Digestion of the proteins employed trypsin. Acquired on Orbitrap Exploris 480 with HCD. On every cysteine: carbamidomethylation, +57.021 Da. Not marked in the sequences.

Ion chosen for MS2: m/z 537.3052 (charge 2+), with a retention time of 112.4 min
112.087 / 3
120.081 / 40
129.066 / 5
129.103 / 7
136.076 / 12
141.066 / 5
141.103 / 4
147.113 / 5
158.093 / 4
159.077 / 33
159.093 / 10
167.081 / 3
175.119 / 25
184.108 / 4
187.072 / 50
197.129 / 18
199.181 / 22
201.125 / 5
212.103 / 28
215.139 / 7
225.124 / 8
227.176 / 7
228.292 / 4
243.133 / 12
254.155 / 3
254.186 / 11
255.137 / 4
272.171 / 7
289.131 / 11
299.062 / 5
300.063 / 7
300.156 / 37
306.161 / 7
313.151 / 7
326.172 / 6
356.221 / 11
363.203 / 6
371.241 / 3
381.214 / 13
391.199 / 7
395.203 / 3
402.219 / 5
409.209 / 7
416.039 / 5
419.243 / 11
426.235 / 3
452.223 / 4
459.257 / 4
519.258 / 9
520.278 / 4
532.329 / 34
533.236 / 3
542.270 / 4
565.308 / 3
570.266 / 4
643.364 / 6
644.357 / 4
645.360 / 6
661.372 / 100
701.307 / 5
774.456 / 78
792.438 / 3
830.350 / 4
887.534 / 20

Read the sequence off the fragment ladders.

The precursor m/z of 537.3052 at charge 2+ translates to a neutral mass of 1072.596 Da.

Here is the y series, read from the C-terminus and starting from water plus a proton (19.018):
y1 175.119: +156.101 = R
y2 306.161: +131.042 = M
y3 419.243: +113.082 = L/I
y4 532.329: +113.086 = L/I
y5 661.372: +129.043 = E
y6 774.456: +113.084 = L/I
y7 887.534: +113.078 = L/I
Mass difference, last y ion to MH+: 186.07 = a mass that would fit W, or A + D, or E + G

Reading from the N-terminal end, the b series starts at a proton (1.007):
b(n) 187.072: +186.065 = a mass that would fit W, or A + D, or E + G
b(n) 300.156: +113.084 = L/I

What the steps support is <gap 186.065>LLELLMR; they leave the rest open. L = Leu or Ile.

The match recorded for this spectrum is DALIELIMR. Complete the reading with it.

The gap of 186.065 is DA, calculated 186.064.
Calculated mass 1072.595 Da; observed 1072.596 Da.

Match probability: 0.99
Matched peaks:
  175.119 y1
  306.161 y2
  419.243 y3
  532.329 y4
  661.372 y5
  774.456 y6
  887.534 y7
  187.072 b2
  300.156 b3
  158.093 y1-NH3
  289.131 y2-NH3
  402.219 y3-NH3
  643.364 y5-H2O
  159.077 a2
  199.181 LI-CO internal
  215.139 IE-CO internal
  225.124 IE-H2O internal
  227.176 LI internal
  243.133 IE internal
  356.221 LIE internal
  112.087 immonium R-NH3